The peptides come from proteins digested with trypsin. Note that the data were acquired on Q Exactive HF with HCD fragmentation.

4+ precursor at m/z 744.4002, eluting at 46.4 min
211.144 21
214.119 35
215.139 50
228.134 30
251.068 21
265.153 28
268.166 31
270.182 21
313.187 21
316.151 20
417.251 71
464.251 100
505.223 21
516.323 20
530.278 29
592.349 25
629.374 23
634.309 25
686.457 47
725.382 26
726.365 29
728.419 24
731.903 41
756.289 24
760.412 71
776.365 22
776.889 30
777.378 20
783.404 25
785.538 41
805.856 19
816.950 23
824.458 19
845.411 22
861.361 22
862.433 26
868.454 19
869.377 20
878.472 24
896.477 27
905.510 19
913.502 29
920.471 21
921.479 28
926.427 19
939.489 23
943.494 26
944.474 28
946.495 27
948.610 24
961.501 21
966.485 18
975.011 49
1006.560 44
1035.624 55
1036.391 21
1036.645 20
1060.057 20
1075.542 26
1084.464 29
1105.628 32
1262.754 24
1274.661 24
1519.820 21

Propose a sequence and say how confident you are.
TITDVVNIGIGGSDLGPLM[+15.9949]VTEALKPYGK
Assignment confidence: 99%
Other contenders: none

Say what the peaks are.
b_2 (215.14), internal GIG (228.13), internal LGP (268.17), internal VVN (313.19), internal TDV (316.15), y_4 (464.25), b_5 (530.28), y_5 (592.35), b_7-18 (725.38), b_7-17 (726.37), y_14-64^2 (728.42), y_13^2 (731.90), y_14^2 (760.41), y_15^2 (816.95), b_9-17 (896.48), y_8 (905.51), b_9 (913.50), y_18^2 (946.50), y_19-17^2 (966.49), y_19^2 (975.01), y_9 (1006.56), y_21^2 (1060.06), y_10 (1105.63), y_14 (1519.82)